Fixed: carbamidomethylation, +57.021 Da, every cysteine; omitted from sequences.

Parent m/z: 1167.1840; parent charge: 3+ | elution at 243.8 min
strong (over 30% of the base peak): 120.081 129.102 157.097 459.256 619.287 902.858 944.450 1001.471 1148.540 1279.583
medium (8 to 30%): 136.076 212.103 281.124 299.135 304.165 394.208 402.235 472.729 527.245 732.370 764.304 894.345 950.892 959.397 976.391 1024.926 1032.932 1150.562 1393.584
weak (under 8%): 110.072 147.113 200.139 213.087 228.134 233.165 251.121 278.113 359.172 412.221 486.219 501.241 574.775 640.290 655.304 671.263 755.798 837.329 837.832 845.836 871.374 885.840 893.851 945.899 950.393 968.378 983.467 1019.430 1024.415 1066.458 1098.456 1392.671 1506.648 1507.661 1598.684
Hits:
1. (carb)-LFPNSLDQTDMHGDSEYNIMFGPDICGPGTK, probability 0.90
Modifications: carbamylation on the N-terminus | Elemental formula: C150H223N39O52S3 | Monoisotopic mass: 3498.5166 Da | Explained intensity: 71% | From protein: Calreticulin (CALR, P27797) | Residues the ladder does not order: P3-N18, P23-D24, P28-T30
Annotation: 147.113 is y1 +K; 402.235 is y4 +PGT; 459.256 is y5 +G; 619.287 is y6 +C; 732.370 is y7 +I; 944.450 is y9 +PD; 472.729 is y9^2; 1001.471 is y10 +G; 501.241 is y10^2; 1148.540 is y11 +F; 574.775 is y11^2; 1279.583 is y12 +M; 640.290 is y12^2; 1392.671 is y13 +I; 1598.684 is y29^2; 157.097 is b1 +(carb)-L; 304.165 is b2 +F; 983.467 is y10-H2O; 129.102 is a1; 200.139 is internal NI-CO; 212.103 is internal PN; 213.087 is internal PD; 228.134 is internal NI; 278.113 is internal YN; 281.124 is internal PNS-H2O; 299.135 is internal PNS; 359.172 is internal FPN; 412.221 is internal PNSL; 527.245 is internal PNSLD; 655.304 is internal PNSLDQ; 110.072 is imm. H; 120.081 is imm. F; 136.076 is imm. Y

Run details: Organism: Homo sapiens. Recorded for this sample: material: cell line; strain: SNU119. Protein cleavage by trypsin. The experiment used HCD for fragmentation.